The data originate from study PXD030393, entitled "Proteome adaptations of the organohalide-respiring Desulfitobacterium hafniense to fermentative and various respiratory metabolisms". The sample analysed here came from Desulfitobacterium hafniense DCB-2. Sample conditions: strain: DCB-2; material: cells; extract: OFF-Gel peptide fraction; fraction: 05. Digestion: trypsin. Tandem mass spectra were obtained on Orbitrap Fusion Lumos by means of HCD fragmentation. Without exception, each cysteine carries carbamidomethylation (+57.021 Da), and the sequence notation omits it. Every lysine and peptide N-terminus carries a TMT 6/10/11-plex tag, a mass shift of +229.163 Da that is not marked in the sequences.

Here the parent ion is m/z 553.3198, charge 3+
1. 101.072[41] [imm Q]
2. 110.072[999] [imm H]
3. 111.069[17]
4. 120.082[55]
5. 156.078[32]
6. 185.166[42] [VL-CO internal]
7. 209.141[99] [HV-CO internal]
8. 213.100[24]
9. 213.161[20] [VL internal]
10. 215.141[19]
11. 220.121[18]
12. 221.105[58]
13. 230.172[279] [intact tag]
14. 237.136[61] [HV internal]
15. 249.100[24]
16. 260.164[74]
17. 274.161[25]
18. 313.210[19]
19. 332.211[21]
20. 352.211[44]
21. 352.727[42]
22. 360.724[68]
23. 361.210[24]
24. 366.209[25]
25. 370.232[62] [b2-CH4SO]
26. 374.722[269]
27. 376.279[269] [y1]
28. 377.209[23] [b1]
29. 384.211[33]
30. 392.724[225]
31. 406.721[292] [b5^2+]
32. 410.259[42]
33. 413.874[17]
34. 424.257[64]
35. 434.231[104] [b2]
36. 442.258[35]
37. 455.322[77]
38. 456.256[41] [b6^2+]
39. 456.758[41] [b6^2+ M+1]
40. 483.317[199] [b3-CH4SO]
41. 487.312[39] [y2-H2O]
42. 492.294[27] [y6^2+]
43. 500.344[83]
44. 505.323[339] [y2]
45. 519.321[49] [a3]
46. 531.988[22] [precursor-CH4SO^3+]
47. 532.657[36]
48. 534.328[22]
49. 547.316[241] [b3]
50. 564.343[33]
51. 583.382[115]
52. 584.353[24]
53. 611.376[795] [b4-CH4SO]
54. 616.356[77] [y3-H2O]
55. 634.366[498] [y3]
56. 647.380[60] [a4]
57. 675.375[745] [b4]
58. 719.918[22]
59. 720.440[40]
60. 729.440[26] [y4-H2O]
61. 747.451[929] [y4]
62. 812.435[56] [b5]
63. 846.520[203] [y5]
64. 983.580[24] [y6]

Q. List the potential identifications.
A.
* M(ox)GLQHVLEEK (prob. 99%)

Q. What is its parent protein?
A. Xanthine dehydrogenase (Dhaf_3138, B8G0A0), residues 7 to 16.

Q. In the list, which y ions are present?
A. y1, y2, y3, y4, y5 and y6.